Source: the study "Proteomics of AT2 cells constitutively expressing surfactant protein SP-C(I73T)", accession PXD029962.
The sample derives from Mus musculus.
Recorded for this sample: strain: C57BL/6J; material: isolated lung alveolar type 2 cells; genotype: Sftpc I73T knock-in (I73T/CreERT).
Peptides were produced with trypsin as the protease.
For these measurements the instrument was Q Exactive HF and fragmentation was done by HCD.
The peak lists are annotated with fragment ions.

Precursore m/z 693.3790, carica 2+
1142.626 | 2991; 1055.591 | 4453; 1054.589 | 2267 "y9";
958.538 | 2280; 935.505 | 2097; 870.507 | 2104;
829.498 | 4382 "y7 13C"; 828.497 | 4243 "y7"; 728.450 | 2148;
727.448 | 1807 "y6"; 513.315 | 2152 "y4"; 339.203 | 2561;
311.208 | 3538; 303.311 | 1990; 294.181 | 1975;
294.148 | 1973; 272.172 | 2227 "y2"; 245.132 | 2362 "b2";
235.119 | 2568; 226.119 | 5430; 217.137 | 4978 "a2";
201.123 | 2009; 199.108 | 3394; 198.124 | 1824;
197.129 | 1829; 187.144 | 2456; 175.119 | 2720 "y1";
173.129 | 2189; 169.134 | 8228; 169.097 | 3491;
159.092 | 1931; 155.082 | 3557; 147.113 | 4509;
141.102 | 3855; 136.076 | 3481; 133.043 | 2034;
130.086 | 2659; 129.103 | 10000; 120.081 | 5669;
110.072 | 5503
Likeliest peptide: LMSPETTLLQPR (confidence 99%)
Modified residues: none
Calculated monoisotopic mass: 1384.7384 Da
Explained intensity: 21%
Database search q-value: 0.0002
Measured neutral mass: 1384.743 Da
Order taken from the database: L1-M2, P4-E5, T7-L8, L9-Q10